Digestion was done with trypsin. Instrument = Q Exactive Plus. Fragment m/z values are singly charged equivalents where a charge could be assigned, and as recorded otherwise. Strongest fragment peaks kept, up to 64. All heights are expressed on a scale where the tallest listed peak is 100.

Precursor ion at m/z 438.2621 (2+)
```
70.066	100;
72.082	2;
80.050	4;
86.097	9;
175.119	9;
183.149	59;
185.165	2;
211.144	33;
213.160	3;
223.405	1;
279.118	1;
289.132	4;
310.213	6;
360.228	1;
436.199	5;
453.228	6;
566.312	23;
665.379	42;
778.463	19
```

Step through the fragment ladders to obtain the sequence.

With a charge of 2+, the precursor at m/z 438.2621 amounts to 874.510 Da as a neutral molecule.

y-ion ladder, read starting at the C-terminus, from H2O plus a proton (19.018):
y1 175.119: +156.101 = R
y3 453.228: +278.109 = a gap, perhaps D + Y, or F + M
y4 566.312: +113.084 = L/I
y5 665.379: +99.067 = V
y6 778.463: +113.084 = L/I
Gap between the last y ion and the whole peptide (MH+): 97.05 = P

Here is the b series, read from the N-terminus and starting from a proton (1.007):
b2 211.144: +210.137 = a gap, perhaps L/I + P
b3 310.213: +99.069 = V

These singly charged ions give only part of the sequence: PLVL{278.109}R. L stands for leucine or isoleucine, which have the same mass.

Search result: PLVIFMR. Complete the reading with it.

FM accounts for the 278.109 gap (calc. 278.109).
The whole peptide comes to 874.510 Da, against 874.510 measured.

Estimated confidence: confident
Peak identities:
| m/z | ion |
|---|---|
| 70.066 | immonium P |
| 72.082 | immonium V |
| 86.097 | immonium L/I |
| 175.119 | y1 |
| 183.149 | a2 |
| 185.165 | internal LV-CO |
| 211.144 | b2 |
| 213.160 | internal LV |
| 279.118 | internal FM |
| 289.132 | y2-NH3 |
| 310.213 | b3 |
| 360.228 | internal VIF |
| 436.199 | y3-NH3 |
| 453.228 | y3 |
| 566.312 | y4 |
| 665.379 | y5 |
| 778.463 | y6 |